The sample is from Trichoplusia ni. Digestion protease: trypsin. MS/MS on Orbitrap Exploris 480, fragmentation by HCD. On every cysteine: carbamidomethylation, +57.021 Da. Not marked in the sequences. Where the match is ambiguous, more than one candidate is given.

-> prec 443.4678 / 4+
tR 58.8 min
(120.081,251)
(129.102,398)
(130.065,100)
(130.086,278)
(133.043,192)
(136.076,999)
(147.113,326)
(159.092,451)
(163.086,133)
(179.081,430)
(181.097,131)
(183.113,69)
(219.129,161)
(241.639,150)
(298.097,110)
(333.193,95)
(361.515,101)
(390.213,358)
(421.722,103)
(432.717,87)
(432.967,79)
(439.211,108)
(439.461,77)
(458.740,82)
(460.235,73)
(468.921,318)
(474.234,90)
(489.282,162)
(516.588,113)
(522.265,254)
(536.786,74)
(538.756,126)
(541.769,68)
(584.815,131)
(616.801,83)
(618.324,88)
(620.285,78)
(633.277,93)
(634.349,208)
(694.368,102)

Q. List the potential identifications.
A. (carb)-YCHVGRLSHEVGWK, 85%; alternatively other, 15%

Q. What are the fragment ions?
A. y1-H2O (129.102); y1-NH3 (130.086); imm. C(cam) (133.043); imm. Y (136.076); y1 (147.113); imm. W (159.092); a1 (179.081); int(CH) (298.097); y2 (333.193); y3 (390.213); parent-NH3(4+) (439.211); parent-NH3(4+) M+1 (439.461); y12(3+) (468.921); y4 (489.282); y13(3+) (522.265); y10(2+) (584.815); y5 (618.324); b10-NH3(2+) (633.277); y11(2+) (634.349); y12-NH3(2+) (694.368)